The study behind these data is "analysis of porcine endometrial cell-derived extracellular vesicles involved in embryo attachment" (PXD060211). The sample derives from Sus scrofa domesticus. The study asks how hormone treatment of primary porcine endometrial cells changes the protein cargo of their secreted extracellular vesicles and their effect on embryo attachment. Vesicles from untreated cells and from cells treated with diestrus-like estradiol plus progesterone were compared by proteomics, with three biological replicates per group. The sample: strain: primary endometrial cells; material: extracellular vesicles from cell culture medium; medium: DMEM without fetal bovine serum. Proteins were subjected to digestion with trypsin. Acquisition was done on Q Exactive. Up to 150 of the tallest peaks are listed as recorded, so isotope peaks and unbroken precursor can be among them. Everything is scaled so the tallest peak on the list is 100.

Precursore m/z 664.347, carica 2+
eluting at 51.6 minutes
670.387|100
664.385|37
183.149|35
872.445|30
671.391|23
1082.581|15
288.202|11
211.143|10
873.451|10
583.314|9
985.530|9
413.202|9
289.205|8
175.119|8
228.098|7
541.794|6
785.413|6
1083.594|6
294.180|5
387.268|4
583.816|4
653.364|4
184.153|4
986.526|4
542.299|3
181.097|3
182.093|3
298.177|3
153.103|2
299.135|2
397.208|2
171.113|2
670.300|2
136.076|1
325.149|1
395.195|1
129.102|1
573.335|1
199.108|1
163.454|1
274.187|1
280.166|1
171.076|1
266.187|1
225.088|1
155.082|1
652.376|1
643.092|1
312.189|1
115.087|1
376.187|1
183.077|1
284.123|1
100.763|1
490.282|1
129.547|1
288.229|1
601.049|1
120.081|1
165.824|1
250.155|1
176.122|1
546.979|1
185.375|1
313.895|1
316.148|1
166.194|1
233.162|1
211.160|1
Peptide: GSTPISDPGELVR
Chance of being right: 0.99
Modified residues: none
Calculated mass: 1326.6779 Da
Intensity explained: 79%
Bonds covered: 9 of 12
Measured neutral mass: 1326.679 Da
Residues the ladder does not order: G1-T3, G9-E10
Interpreted peaks: 155.082: internal-PG; 171.113: internal-TP-CO; 175.119: y1; 176.122: y1 M+1; 181.097: internal-TP-H2O; 183.149: internal-PI-CO; 184.153: internal-PI-CO M+1; 199.108: internal-TP; 211.143: internal-PI; 228.098: b3-H2O; 274.187: y2; 280.166: internal-PIS-H2O; 284.123: internal-PGE; 294.180: internal-TPI-H2O; 298.177: internal-PIS; 312.189: internal-TPI; 316.148: internal-ISD; 325.149: b4-H2O; 387.268: y3; 397.208: internal-PGEL; 413.202: internal-PISD; 541.794: y10++; 542.299: y10++ M+1; 573.335: y5; 583.314: y11-H2O++; 583.816: y11-H2O++ M+1; 652.376: y6-H2O; 653.364: y6-NH3; 670.387: y6; 671.391: y6 M+1; 785.413: y7; 872.445: y8; 873.451: y8 M+1; 985.530: y9; 986.526: y9 M+1; 1082.581: y10